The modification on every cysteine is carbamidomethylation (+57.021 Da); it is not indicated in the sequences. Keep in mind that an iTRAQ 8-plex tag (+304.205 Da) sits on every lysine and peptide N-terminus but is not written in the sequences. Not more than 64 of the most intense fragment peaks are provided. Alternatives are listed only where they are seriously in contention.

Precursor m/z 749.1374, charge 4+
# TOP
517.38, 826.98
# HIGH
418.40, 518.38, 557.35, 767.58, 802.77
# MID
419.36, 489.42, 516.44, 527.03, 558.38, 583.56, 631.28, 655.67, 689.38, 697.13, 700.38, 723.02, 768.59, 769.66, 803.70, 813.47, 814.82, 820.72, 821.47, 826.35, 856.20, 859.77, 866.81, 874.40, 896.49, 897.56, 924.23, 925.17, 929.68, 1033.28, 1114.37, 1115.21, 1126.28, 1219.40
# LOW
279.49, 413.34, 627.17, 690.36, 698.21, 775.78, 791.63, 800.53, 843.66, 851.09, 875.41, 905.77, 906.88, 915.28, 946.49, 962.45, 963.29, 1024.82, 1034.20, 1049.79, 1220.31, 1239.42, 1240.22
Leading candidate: IVPEGEW[Dioxidation]DQFM[Oxidation]GSLREPLPATLR, 0.85
Modifications: dioxidation on W7 and oxidation on M11
Chemical formula: C126[13C]7H209N34[15N]O41S
Calculated mass: 2992.5271 Da
Mass error: -2.2 ppm
Bond coverage: 14 of 22
Source protein: tRNA (cytosine(34)-C(5))-methyltransferase (Nsun2, D4A3S8)
Order taken from the database: P3-E4, S13-R15, P17-L18, P19-R23
Labelled peaks:
b2 517.38
b1 418.40
y5 557.35
y14++ 802.77
y7 767.58
b2 iso1 518.38
y12++ 655.67
y16++ 924.23
b10++ 769.66
y22+++ 859.77
y7 iso1 768.59
b16++ 1114.37
y17++ 1033.28
y15++ 866.81
y19++ 1126.28
y5 iso1 558.38
b6 929.68
y8 896.49
a2 489.42
y8 iso1 897.56
b1 iso1 419.36
b15++ 1049.79
b5 800.53
y11++ 627.17
y21++ 1239.42

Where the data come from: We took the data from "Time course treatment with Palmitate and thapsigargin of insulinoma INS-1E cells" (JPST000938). Taxon: Rattus rattus. Experimental condition: material: INS-1E insulinoma cells; strain: INS-1E. Proteins were proteolysed with trypsin. Precursors were fragmented using CID; instrument: LTQ Orbitrap Velos. Fragments were measured at unit resolution, so match them within 0.5 m/z.